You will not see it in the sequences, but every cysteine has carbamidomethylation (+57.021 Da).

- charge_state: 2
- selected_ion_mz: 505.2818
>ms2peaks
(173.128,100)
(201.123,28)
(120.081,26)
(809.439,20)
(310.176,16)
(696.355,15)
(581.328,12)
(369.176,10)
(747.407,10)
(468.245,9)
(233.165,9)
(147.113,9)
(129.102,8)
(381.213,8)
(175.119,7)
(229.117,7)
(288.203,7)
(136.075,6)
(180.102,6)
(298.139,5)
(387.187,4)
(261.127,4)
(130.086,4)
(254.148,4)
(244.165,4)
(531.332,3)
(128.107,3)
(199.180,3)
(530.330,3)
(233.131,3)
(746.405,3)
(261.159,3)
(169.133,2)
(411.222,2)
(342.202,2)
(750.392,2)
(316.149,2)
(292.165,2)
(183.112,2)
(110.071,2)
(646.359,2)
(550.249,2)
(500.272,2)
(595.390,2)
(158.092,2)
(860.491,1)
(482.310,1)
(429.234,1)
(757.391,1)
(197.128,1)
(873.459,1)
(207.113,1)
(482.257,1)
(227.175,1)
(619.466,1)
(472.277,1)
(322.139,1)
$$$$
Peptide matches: {"SLLDLSAYK": 0.99}
Modified residues: none; Molecular formula: C46H76N10O15; Calculated mass: 1008.5492 Da; Backbone bonds with an ion: 7 of 8; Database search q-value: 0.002; Residues whose order the peaks leave open: S1-L2
Identified fragments:
y1 +K 147.113
y2 +Y 310.176
y3 +A 381.213
y4 +S 468.245
y5 +L 581.328
y6 +D 696.355
y7 +L 809.439
b2 +SL 201.123
b4 +LD 429.234
y1-H2O 129.102
y1-NH3 130.086
y2-H2O 292.165
b2-H2O 183.112
b4-H2O 411.222
a2 173.128
LL-CO internal 199.180
LL internal 227.175
LD internal 229.117
DLS-H2O internal 298.139
DLS internal 316.149
SAY internal 322.139
LLD internal 342.202
DLSA internal 387.187
imm(Y) 136.075

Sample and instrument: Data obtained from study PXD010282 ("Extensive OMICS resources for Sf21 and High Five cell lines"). Species listed for the study: Spodoptera frugiperda and Trichoplusia ni. Conditions of this sample: strain: Sf21; material: cells; extract: tryptic peptides, high pH reversed-phase prefractionated; method: MaxQuant Andromeda peak list, HCD FTMS. The protease here was trypsin. Fragments with a clear isotope pattern were recalculated as singly charged ions.